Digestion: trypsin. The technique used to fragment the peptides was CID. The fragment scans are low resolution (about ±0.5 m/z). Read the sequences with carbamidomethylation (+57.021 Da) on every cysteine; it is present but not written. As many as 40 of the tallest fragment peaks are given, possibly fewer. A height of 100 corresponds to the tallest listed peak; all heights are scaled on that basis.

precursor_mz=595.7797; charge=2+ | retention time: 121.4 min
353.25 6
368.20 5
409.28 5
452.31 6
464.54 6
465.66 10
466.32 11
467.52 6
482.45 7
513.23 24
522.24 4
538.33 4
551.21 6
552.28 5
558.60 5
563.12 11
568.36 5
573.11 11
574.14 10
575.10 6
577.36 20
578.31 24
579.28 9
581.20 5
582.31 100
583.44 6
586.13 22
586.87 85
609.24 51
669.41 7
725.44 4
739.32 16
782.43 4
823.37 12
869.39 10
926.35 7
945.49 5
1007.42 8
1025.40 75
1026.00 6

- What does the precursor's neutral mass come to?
  1189.545 Da, from (m/z − 1.00728) × 2.

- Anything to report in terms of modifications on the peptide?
  No modification to report.

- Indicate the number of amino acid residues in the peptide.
  The peptide has 11 residues.

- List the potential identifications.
  * FYGPGSPYGVF - firm, 99%

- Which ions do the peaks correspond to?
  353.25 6 unknown
368.20 5 b3
409.28 5 unknown
452.31 6 unknown
464.54 6 unknown
465.66 10 unknown
466.32 11 unknown
467.52 6 unknown
482.45 7 unknown
513.23 24 unknown
522.24 4 b5
538.33 4 unknown
551.21 6 unknown
552.28 5 unknown
558.60 5 unknown
563.12 11 unknown
568.36 5 unknown
573.11 11 unknown
574.14 10 unknown
575.10 6 unknown
577.36 20 unknown
578.31 24 unknown
579.28 9 unknown
581.20 5 unknown
582.31 100 y5
583.44 6 y5 iso1
586.13 22 unknown
586.87 85 p-H2O++
609.24 51 b6
669.41 7 y6
725.44 4 unknown
739.32 16 unknown
782.43 4 unknown
823.37 12 y8
869.39 10 b8
926.35 7 b9
945.49 5 unknown
1007.42 8 b10-H2O
1025.40 75 b10
1026.00 6 unknown

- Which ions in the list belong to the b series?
  b3, b5, b6, b8, b9 and b10.

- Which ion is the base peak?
  m/z 582.31 is identified as y5, representing the last 5 residues (PYGVF), charge 1+.

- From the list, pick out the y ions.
  y5, y6 and y8.

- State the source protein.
  Cytochrome b5 heme-binding domain-containing protein (A0A8W8L5J0), residues 97 to 107; the same sequence is also encoded elsewhere (other genes: 1).